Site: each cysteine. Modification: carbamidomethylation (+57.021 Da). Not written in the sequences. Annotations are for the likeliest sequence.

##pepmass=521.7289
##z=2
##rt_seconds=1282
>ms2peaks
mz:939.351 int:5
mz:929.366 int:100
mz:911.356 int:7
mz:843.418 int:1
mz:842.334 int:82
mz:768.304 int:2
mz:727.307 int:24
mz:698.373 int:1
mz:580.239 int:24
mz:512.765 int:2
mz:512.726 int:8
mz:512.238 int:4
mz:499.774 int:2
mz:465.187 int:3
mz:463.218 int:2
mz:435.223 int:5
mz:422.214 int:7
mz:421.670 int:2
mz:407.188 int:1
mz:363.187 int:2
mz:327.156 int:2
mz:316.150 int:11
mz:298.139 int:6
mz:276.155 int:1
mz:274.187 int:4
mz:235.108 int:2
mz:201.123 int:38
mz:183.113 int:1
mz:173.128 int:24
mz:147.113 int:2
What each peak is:
147.113: y1
276.155: y2
363.187: y3
580.239: y5
727.307: y6
842.334: y7
421.670: y7²⁺
929.366: y8
465.187: y8²⁺
201.123: b2
316.150: b3
463.218: b4
911.356: y8-H2O
183.113: b2-H2O
298.139: b3-H2O
173.128: a2
435.223: a4
512.726: p-H2O²⁺
Matches:
1. ISDFGCSEK: 99%
Mass error: -0.4 ppm

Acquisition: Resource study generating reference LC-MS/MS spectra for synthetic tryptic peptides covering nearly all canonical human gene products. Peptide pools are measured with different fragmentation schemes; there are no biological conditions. Conditions of this sample: run type: standard. Frag. method: HCD. Source: synthetic peptides.